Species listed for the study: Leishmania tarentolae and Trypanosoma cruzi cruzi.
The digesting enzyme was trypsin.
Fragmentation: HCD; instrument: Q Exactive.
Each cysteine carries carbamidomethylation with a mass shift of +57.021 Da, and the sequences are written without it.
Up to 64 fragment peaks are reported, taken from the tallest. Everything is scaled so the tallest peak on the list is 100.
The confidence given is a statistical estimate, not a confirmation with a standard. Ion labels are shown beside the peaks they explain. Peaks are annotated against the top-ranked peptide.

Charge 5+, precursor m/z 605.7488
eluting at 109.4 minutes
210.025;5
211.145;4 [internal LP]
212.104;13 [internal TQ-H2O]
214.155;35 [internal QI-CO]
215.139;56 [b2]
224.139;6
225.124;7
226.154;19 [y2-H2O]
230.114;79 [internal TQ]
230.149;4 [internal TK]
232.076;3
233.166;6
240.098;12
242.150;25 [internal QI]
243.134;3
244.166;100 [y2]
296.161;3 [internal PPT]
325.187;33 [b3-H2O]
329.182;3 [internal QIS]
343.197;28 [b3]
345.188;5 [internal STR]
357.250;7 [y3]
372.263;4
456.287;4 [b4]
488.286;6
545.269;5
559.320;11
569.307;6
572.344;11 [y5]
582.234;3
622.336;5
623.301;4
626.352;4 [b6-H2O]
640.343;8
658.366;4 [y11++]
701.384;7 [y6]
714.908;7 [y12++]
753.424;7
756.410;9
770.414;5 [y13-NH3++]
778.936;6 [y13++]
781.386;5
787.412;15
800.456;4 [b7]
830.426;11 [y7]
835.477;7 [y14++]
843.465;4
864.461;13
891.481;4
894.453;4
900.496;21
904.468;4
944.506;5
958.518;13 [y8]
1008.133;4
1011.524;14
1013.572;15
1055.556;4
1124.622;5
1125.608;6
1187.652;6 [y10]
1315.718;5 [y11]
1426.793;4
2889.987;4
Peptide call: ITQISTRPPTFLLQLQTKKEESQLPK
Probability: 0.99
Alternative assignments: none close
Mods: none
Elemental formula: C136H230N36O41
Calculated monoisotopic mass: 3023.7019 Da
Precursor error: +1.9 ppm
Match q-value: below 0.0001
Source protein: GTP-binding protein-like protein (LtaPh_2602600, A0A640KJ98)
Protein's organism: Leishmania tarentolae
Measured neutral mass: 3023.708 Da
Order not shown by the fragments: I1-T2, S5-R7, P8-L12, T17-K18, S22-Q23, P25-K26